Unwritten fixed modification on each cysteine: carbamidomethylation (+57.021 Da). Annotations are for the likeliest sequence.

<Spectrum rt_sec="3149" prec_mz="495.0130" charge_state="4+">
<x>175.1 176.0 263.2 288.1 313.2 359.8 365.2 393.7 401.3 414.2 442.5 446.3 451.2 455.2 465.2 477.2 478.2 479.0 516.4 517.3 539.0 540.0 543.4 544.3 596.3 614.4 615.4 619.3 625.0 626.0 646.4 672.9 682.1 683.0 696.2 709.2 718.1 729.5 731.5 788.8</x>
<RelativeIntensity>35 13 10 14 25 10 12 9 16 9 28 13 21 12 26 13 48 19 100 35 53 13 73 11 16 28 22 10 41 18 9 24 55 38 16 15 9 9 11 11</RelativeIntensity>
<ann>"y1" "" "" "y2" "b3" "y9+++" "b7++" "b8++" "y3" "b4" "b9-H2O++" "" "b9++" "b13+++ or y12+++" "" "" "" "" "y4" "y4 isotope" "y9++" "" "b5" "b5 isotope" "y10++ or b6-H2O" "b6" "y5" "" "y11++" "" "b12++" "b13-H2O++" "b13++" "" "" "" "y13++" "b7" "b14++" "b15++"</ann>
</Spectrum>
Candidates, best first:
#1 KALTEADGDFDKAVDLLR, 0.99
PTMs: none; Elemental formula: C86H141N23O30; Explained intensity: 73%; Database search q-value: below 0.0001; Neutral mass: 1976.023 Da; Residues whose order the peaks leave open: K1-L3, F10-K12

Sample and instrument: Material from Cutibacterium granulosum DSM 20700 was analysed. Protease for the digest: trypsin. Note that the data were acquired on Orbitrap Fusion Lumos with CID fragmentation. Fragment tolerance: 0.5 m/z.